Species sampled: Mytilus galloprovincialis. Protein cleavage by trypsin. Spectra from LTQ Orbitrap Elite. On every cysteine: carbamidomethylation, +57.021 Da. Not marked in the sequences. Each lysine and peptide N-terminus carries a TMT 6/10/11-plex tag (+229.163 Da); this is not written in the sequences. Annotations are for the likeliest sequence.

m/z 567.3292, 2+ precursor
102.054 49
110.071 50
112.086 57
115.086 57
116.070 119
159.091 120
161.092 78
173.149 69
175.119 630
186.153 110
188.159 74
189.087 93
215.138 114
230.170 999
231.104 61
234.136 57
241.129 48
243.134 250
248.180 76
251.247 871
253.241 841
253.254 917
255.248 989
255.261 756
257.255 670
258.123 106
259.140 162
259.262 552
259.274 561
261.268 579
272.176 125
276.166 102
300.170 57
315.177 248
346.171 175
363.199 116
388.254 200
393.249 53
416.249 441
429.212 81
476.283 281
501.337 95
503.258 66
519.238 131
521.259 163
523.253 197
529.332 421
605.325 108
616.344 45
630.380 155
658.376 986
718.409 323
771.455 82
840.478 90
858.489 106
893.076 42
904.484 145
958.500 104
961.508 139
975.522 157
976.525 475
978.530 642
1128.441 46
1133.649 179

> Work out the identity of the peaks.
whole tag (230.170), b3 (658.376), y1 (175.119), b1 (416.249), b2 (529.332), y6 (718.409), y4 (476.283), a1 (388.254), precursor (1133.649), a3 (630.380), immonium W (159.091), y5 (605.325), a2 (501.337), immonium R-NH3 (112.086)

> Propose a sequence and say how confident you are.
1) WLQ[Deamidated]TISR	90%